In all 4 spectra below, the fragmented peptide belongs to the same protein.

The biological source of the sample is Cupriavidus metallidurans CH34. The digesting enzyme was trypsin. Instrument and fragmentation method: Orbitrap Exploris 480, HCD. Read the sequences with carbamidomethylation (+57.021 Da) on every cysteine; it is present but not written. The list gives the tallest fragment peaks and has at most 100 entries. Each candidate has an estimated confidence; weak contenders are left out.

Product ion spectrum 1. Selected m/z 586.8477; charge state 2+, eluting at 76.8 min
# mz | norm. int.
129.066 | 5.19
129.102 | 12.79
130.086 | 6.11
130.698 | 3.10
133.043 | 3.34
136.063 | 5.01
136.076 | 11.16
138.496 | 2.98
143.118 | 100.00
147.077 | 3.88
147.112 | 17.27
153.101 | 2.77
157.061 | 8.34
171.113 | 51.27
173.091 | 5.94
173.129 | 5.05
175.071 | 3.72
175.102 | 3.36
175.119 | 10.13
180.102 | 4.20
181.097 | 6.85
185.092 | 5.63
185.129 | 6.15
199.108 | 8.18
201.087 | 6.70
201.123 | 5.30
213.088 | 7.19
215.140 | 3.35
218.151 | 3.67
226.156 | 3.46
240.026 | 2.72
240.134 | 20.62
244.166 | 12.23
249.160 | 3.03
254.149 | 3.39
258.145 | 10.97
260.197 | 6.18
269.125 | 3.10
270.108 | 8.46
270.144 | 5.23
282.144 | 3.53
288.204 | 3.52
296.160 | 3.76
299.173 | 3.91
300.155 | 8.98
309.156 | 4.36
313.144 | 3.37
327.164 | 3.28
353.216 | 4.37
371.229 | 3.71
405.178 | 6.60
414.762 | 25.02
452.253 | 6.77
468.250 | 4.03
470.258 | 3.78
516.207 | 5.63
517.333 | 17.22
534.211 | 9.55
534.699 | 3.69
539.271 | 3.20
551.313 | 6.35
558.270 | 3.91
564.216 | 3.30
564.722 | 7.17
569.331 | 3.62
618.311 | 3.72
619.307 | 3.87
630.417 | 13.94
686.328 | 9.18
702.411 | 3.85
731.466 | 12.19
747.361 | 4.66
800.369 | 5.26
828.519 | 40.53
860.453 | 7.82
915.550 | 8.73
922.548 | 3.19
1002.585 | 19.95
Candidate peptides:
  GLSSPTIGTVLK, probability 99%
Fragment matches:
129.102  y1-H2O
130.086  y1-NH3
143.118  a2
147.077  SS-CO internal
147.112  y1
153.101  b2-H2O
157.061  SS-H2O internal
171.113  b2
173.129  LS-CO internal
175.071  SS internal
181.097  PT-H2O internal
185.092  SP internal
199.108  PT internal
201.123  LS internal
215.140  TI internal
240.134  b3-H2O
258.145  b3
260.197  y2
327.164  b4-H2O
371.229  IGTV internal
414.762  y8++
470.258  PTIGT internal
517.333  y5
569.331  PTIGTV internal
630.417  y6
731.466  y7
828.519  y8
915.550  y9
1002.585  y10

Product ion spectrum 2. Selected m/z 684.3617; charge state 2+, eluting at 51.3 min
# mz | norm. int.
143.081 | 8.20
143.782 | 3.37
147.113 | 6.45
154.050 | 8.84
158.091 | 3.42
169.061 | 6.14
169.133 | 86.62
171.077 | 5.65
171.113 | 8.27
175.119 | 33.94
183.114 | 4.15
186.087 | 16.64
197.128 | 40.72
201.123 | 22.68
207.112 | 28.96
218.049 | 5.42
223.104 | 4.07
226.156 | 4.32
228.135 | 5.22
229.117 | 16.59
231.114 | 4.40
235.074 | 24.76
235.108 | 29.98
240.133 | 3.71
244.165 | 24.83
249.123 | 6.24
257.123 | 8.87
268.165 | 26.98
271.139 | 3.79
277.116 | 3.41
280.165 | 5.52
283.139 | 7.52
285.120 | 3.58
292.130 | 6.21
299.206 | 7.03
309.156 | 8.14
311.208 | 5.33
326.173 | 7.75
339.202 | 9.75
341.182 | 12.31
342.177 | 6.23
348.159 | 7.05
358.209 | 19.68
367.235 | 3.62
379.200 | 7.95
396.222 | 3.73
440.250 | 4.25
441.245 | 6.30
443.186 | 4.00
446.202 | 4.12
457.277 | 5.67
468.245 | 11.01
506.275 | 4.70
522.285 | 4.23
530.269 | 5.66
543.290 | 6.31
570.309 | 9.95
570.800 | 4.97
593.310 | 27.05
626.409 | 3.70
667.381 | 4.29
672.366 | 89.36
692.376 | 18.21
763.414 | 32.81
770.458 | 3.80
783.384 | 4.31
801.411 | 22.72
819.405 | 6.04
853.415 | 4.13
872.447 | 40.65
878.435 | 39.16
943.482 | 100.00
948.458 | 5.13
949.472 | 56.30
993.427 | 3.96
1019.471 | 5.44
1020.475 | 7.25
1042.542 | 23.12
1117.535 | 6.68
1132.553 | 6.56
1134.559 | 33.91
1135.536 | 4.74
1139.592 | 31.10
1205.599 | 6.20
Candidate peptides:
  VEPVAAEPSIAER, probability 99%
Fragment matches:
158.091  y1-NH3
175.119  y1
201.123  a2
229.117  b2
268.165  PVA internal
326.173  b3
339.202  PVAA internal
468.245  PVAAE internal
570.309  y11++
672.366  y6
801.411  y7
872.447  y8
943.482  y9
1042.542  y10
1139.592  y11
Further peaks fit a co-eluting peptide: YAGQADAVSTVMR, charge 2, m/z 684.83; its peaks: b2 235.108, b3 292.130, y4 506.275, y5 593.310, y6 692.376, y7 763.414, y8 878.435, y9 949.472, y11 1134.559, y12 1205.599

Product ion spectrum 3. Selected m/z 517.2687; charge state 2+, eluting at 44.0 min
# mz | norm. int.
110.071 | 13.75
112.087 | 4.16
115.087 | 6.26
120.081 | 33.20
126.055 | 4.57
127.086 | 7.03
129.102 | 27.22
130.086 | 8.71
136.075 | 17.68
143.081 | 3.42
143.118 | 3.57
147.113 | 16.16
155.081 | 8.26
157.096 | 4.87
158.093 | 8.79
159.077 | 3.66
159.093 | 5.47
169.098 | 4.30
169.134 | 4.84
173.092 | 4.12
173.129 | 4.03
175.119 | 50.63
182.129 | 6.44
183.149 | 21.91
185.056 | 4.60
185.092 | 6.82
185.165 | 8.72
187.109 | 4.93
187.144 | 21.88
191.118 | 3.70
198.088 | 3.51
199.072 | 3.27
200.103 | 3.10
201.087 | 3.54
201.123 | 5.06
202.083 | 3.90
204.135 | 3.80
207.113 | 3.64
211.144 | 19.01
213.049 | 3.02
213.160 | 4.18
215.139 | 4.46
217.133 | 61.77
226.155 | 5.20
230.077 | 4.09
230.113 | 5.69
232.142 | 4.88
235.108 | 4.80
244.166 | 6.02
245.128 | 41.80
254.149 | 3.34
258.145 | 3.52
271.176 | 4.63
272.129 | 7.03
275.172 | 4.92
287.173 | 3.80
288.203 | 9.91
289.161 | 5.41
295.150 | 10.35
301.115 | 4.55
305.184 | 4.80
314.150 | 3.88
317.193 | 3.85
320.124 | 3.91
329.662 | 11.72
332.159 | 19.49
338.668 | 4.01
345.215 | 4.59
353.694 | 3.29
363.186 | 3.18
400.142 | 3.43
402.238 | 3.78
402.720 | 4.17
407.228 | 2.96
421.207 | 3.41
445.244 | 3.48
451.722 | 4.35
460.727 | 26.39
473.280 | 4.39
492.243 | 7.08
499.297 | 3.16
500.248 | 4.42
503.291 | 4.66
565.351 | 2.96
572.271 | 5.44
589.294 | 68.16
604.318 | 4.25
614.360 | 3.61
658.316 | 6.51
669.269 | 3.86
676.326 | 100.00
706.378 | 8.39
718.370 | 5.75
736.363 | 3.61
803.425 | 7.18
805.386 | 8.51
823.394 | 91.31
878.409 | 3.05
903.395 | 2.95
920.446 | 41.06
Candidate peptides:
  IPFSPSTER, probability 99%
Fragment matches:
112.087  imm. R-NH3
120.081  imm. F
157.096  SP-CO internal
158.093  y1-NH3
175.119  y1
183.149  a2
185.092  SP internal
207.113  FS-CO internal
211.144  b2
217.133  PF-CO internal
235.108  FS internal
245.128  PF internal
295.150  y5++
314.150  PFS-H2O internal
329.662  y6-H2O++
332.159  PFS internal
338.668  y6++
445.244  b4
451.722  y8-H2O++
460.727  y8++
492.243  y4
572.271  y5-NH3
589.294  y5
658.316  y6-H2O
676.326  y6
805.386  y7-H2O
823.394  y7
920.446  y8

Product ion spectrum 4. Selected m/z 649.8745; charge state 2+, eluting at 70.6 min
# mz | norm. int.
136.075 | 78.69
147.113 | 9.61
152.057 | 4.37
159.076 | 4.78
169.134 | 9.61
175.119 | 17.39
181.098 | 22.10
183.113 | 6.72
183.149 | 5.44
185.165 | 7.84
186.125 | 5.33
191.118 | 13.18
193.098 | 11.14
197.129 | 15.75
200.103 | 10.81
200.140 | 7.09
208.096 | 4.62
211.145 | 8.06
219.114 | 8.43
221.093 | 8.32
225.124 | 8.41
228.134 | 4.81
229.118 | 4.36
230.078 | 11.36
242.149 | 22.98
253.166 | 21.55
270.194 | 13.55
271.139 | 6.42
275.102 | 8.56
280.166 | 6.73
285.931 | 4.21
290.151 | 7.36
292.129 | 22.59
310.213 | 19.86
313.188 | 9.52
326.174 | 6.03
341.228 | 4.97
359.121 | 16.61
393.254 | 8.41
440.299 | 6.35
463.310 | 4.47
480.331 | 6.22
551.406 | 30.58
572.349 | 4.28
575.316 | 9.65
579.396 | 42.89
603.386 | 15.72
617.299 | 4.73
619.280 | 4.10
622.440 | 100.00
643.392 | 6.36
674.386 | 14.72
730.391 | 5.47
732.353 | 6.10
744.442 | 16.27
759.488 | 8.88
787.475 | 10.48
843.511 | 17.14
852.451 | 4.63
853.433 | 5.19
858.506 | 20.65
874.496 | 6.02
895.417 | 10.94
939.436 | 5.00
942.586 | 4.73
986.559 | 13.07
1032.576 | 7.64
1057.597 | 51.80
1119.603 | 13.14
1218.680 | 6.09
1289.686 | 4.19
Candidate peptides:
  IQAQALVVVSDR, probability 99%
Fragment matches:
175.119  y1
225.124  b2-NH3
242.149  b2
290.151  y2
313.188  b3
575.316  y5
674.386  y6
787.475  y7
858.506  y8
986.559  y9
1057.597  y10

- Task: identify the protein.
  Transcriptional regulator, Xre/Cro/CI family (Rmet_4110, Q1LFU9).

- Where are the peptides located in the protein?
  VEPVAAEPSIAER (21-33), GLSSPTIGTVLK (65-76), IPFSPSTER (107-115), IQAQALVVVSDR (198-209).

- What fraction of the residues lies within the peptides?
  They cover 22% of the protein, 46 of its 212 residues.